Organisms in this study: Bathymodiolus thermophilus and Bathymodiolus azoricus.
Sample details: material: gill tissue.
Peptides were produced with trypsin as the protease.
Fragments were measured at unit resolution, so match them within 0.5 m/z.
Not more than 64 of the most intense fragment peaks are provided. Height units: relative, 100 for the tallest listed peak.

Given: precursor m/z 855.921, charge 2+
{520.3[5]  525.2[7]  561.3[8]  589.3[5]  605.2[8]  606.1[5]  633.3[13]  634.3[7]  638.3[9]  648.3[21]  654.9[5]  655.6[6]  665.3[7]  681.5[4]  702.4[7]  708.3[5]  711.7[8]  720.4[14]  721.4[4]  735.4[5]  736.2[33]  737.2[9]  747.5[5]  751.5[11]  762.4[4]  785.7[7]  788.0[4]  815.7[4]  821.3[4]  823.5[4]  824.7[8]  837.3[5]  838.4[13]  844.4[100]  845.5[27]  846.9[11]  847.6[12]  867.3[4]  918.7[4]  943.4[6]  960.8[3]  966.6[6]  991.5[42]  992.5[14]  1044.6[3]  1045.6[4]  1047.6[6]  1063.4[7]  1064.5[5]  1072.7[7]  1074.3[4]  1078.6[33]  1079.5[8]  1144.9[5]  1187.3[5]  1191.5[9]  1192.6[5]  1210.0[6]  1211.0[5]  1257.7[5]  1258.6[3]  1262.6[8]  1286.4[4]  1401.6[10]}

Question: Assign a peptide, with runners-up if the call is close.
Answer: ADYVALSFPVSGDDVR
Assignment confidence: confident, 99%

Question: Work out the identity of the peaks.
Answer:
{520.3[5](b5)  525.2[7](unassigned)  561.3[8](y5)  589.3[5](unassigned)  605.2[8](unassigned)  606.1[5](unassigned)  633.3[13](b6)  634.3[7](b6 M+1)  638.3[9](unassigned)  648.3[21](y6)  654.9[5](unassigned)  655.6[6](unassigned)  665.3[7](unassigned)  681.5[4](unassigned)  702.4[7](b7-H2O)  708.3[5](unassigned)  711.7[8](unassigned)  720.4[14](b7)  721.4[4](b7 M+1)  735.4[5](unassigned)  736.2[33](unassigned)  737.2[9](unassigned)  747.5[5](y7)  751.5[11](unassigned)  762.4[4](unassigned)  785.7[7](unassigned)  788.0[4](unassigned)  815.7[4](unassigned)  821.3[4](unassigned)  823.5[4](unassigned)  824.7[8](unassigned)  837.3[5](unassigned)  838.4[13](unassigned)  844.4[100](y8)  845.5[27](y8 M+1)  846.9[11](precursor-H2O 2+)  847.6[12](unassigned)  867.3[4](unassigned)  918.7[4](unassigned)  943.4[6](unassigned)  960.8[3](unassigned)  966.6[6](unassigned)  991.5[42](y9)  992.5[14](y9 M+1)  1044.6[3](unassigned)  1045.6[4](b10-H2O)  1047.6[6](unassigned)  1063.4[7](unassigned)  1064.5[5](unassigned)  1072.7[7](unassigned)  1074.3[4](unassigned)  1078.6[33](y10)  1079.5[8](y10 M+1)  1144.9[5](unassigned)  1187.3[5](unassigned)  1191.5[9](y11)  1192.6[5](y11 M+1)  1210.0[6](unassigned)  1211.0[5](unassigned)  1257.7[5](unassigned)  1258.6[3](unassigned)  1262.6[8](y12)  1286.4[4](unassigned)  1401.6[10](unassigned)}

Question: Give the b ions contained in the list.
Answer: b5, b6 and b7.